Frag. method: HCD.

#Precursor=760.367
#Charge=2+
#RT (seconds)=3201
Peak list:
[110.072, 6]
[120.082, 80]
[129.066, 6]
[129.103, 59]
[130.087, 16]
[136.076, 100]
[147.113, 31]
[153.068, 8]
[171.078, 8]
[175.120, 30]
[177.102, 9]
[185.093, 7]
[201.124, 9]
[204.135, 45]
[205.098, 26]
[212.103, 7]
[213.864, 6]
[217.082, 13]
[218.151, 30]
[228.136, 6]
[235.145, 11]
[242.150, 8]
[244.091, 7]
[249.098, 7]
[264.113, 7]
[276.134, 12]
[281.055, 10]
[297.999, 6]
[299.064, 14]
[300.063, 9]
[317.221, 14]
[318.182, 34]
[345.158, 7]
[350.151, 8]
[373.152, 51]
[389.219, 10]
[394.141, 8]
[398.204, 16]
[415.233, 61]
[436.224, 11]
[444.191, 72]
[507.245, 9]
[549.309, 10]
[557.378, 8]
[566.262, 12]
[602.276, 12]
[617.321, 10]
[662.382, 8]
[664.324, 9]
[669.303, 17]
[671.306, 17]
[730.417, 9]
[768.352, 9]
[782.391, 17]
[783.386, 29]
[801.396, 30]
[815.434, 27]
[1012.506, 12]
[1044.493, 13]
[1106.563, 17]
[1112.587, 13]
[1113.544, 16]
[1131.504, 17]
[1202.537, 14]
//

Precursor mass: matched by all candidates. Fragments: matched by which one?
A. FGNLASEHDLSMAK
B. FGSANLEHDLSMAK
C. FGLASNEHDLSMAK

C

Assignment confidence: confident
Matched peaks: immonium H = 110.072, immonium F = 120.082, y1-H2O = 129.103, y1-NH3 = 130.087, y1 = 147.113, a2 = 177.102, y2-NH3 = 201.124, b2 = 205.098, y2 = 218.151, int GLA = 242.150, b3 = 318.182, b4 = 389.219, y4 = 436.224, y5 = 549.309, y10²⁺ = 566.262, y7-H2O = 783.386, y7 = 801.396, y9 = 1044.493, y10 = 1131.504